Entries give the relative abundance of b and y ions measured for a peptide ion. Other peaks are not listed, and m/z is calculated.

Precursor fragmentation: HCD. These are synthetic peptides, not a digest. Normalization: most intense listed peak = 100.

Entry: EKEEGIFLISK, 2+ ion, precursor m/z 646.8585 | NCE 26
147.113	11	y1
234.145	62	y2
258.145	13	b2
347.229	23	y3
387.187	24	b3
460.313	15	y4
516.230	10	b4
573.251	1	b5
582.337	43	y10^2
607.381	36	y5
686.336	5	b6
720.465	7	y6
777.487	47	y7
833.404	5	b7
906.529	49	y8
946.488	11	b8
1035.572	100	y9
1059.572	14	b9
1146.604	4	b10

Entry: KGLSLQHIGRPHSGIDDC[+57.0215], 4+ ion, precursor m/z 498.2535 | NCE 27
179.048	34	y1
186.124	1	b2
294.075	7	y2
299.208	1	b3
382.724	5	b7^2
386.240	1	b4
409.102	1	y3
439.266	2	b8^2
442.258	1	b12^3
467.777	1	b9^2
490.276	9	b14^3
499.324	1	b5
527.971	8	b15^3
545.828	1	b10^2
557.241	1	y10^2
566.313	32	b16^3
604.655	100	b17^3
613.783	1	y11^2
621.304	1	y17^3
627.382	2	b6
662.883	4	b12^2
682.312	1	y12^2
706.399	1	b13^2
734.910	2	b14^2
764.441	2	b7
791.452	1	b15^2
848.966	1	b16^2

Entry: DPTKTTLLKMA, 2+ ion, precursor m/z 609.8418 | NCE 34
213.087	42	b2
221.095	86	y2
314.135	44	b3
349.190	75	y3
442.230	20	b4
453.278	12	y8^2
462.274	14	y4
499.798	14	b9^2
503.802	10	y9^2
543.277	10	b5
552.328	76	y10^2
565.318	35	b10^2
644.325	17	b6
757.409	62	b7
777.454	20	y7
870.493	100	b8
905.549	18	y8
1006.597	15	y9

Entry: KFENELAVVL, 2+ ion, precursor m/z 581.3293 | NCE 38
132.102	34	y1
231.170	52	y2
276.171	5	b2
324.653	5	b5^2
381.195	3	b6^2
405.213	9	b3
416.714	1	b7^2
519.256	9	b4
648.299	62	b5
761.383	39	b6
832.420	100	b7
931.488	38	b8
1030.557	2	b9

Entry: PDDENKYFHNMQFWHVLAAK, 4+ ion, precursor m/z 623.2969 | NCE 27
147.113	46	y1
213.087	34	b2
218.150	13	y2
289.187	16	y3
319.703	25	y6^2
328.114	22	b3
402.271	31	y4
457.157	10	b4
494.587	11	y12^3
501.340	34	y5
573.746	24	b9^2
597.964	20	y14^3
615.826	19	y10^2
638.398	53	y6
640.663	8	y15^3
663.949	56	b15^3
672.848	21	y11^2
678.677	13	y16^3
696.972	30	b16^3
734.667	28	b17^3
741.377	33	y12^2
758.346	42	b18^3
760.034	73	y18^3
798.376	100	y19^3
814.911	24	y13^2
824.478	11	y7
833.851	24	b13^2

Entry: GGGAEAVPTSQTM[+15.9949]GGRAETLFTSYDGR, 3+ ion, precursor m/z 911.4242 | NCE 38
115.050	3	b2
172.072	20	b3
175.119	10	y1
232.140	100	y2
243.109	24	b4
299.135	3	y5^2
347.167	4	y3
372.151	12	b5
443.188	22	b6
510.231	5	y4
542.257	5	b7
597.263	7	y5
698.310	7	y6
765.371	6	y14^2
845.379	10	y7
958.463	5	y8
996.958	2	y18^2
1047.481	2	y19^2
1056.496	3	b12
1059.510	6	y9
1068.505	4	b22^2
1096.008	12	y20^2
1188.553	3	y10
1259.590	7	y11

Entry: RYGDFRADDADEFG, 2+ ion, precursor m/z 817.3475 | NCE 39
223.108	15	y2
320.172	6	b2
377.193	8	b3
433.717	5	b7^2
491.230	40	b8^2
492.220	100	b4
548.744	55	b9^2
584.263	8	b10^2
639.289	14	b5
641.776	47	b11^2
706.297	6	b12^2
1142.475	22	y10
1314.523	2	y12
1477.587	3	y13

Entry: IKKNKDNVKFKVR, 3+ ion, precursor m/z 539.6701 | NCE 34
175.119	11	y1
242.186	8	b2
274.187	2	y2
339.227	7	y5^2
388.761	2	y6^2
402.282	7	y3
445.782	8	y7^2
470.782	4	b8^2
503.296	2	y8^2
534.830	3	b9^2
549.351	30	y4
567.343	7	y9^2
624.365	35	y10^2
677.446	18	y5
688.412	100	y11^2
727.446	2	b6
752.460	23	y12^2
776.514	3	y6
890.557	5	y7
940.557	4	b8
1005.584	7	y8
1133.679	3	y9
1247.722	2	y10

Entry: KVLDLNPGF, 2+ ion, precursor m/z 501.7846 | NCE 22
166.086	36	y1
223.108	2	y2
228.171	2	b2
320.160	100	y3
341.255	9	b3
342.208	4	b6^2
390.734	14	b7^2
419.245	28	b8^2
434.203	19	y4
547.287	1	y5
569.366	20	b5
662.314	5	y6
683.409	96	b6
775.398	3	y7
837.483	53	b8

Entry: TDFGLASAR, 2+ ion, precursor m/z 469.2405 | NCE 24
175.119	7	y1
217.082	89	b2
246.156	4	y2
333.188	24	y3
361.203	50	y7^2
364.150	20	b3
404.225	94	y4
421.172	14	b4
517.309	28	y5
534.256	17	b5
574.331	100	y6
605.293	5	b6
721.399	96	y7
836.426	8	y8

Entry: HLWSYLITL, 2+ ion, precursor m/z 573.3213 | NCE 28
132.102	19	y1
233.150	100	y2
251.150	13	b2
344.166	2	b5^2
346.234	2	y3
400.708	8	b6^2
437.230	6	b3
457.250	3	b7^2
507.774	17	b8^2
524.262	5	b4
687.325	33	b5
800.409	99	b6
895.492	8	y7
913.493	57	b7
1014.541	6	b8

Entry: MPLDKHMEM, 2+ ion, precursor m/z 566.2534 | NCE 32
150.058	12	y1
229.101	6	b2
279.101	8	y2
342.185	10	b3
361.686	7	b6^2
410.141	4	y3
452.207	6	y7^2
457.212	5	b4
491.728	19	b8^2
500.733	100	y8^2
547.200	30	y4
585.307	5	b5
675.295	16	y5
722.365	19	b6
790.322	29	y6
853.406	5	b7
903.406	37	y7
982.448	7	b8
1000.459	42	y8

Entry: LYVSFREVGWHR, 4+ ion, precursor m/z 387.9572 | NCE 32
156.593	1	y2^2
175.119	20	y1
249.632	1	y3^2
277.155	2	b2
278.143	1	y4^2
312.178	6	y2
327.677	1	y5^2
391.869	1	y9^3
470.249	2	y7^2
498.257	3	y3
543.783	12	y8^2
555.279	10	y4
587.299	100	y9^2
610.324	1	b5
619.322	3	b10^2
636.833	24	y10^2
654.347	4	y5
783.390	5	y6

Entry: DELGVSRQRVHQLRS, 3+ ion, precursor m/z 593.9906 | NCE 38
106.050	6	y1
245.077	100	b2
262.151	3	y2
320.680	5	y5^2
358.161	7	b3
370.214	2	y6^2
375.235	5	y3
415.182	10	b4
448.265	4	y7^2
503.294	14	y4
512.294	13	y8^2
521.275	16	b9^2
590.344	4	y9^2
633.861	5	y10^2
639.339	14	b11^2
640.353	17	y5
683.395	3	y11^2
711.905	13	y12^2
739.421	18	y6